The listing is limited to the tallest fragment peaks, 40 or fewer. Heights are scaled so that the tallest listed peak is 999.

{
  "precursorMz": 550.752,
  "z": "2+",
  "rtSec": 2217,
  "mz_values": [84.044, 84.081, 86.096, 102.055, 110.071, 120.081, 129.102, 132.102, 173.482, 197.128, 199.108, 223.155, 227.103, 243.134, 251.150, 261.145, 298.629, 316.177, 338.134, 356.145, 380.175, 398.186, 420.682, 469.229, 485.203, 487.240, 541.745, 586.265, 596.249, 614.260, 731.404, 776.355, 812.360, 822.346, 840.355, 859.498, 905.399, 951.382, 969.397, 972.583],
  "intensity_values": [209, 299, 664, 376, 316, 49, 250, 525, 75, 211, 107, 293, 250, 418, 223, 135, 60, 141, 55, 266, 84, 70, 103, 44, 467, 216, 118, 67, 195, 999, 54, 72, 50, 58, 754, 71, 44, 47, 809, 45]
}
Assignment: HIM[+15.9949]SEPEEI
Confidence in the match: 0.99
Mods: oxidation on M3
Calculated monoisotopic mass: 1099.4856 Da
Backbone bonds with an ion: 5 of 8
Source protein: Cleavage and polyadenylation specificity factor subunit 3 (CPSF3, Q9UKF6)
Position in protein: 366-374
Organism: Homo sapiens
Observed mass: 1099.489 Da
Residues whose order the peaks leave open: H1-I2, S4-E5, P6-E7
Ion assignments: 132.102 (y1), 261.145 (y2), 487.240 (y4), 251.150 (b2), 398.186 (b3), 614.260 (b5), 840.355 (b7), 420.682 (b7^2+), 969.397 (b8), 485.203 (b8^2+), 243.134 (y2-H2O), 469.229 (y4-H2O), 380.175 (b3-H2O), 596.249 (b5-H2O), 298.629 (b5-H2O^2+), 776.355 (b7-CH4SO), 822.346 (b7-H2O), 905.399 (b8-CH4SO), 951.382 (b8-H2O), 223.155 (a2), 586.265 (a5), 812.360 (a7), 541.745 (p-H2O^2+), 199.108 (EP-CO internal), 227.103 (EP internal), 338.134 (EPE-H2O internal), 356.145 (EPE internal), 84.044 (imm. E-H2O), 86.096 (imm. L/I), 102.055 (imm. E), 110.071 (imm. H)

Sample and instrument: In terms of species, the sample is from Homo sapiens. The sample: run type: fraction series; strain: SK-N-MC expressing HLA-A*02:01; material: cells; health: Ewing sarcoma; treatment: interferon gamma; dose: 100 IU/mL; time: 24 h; extract: HLA class I peptides (bb7.2 immunoprecipitation); fraction: 6. Note that the peptides were measured with no protease digestion. The mass spectrometer used was Orbitrap Fusion, with HCD as the fragmentation method.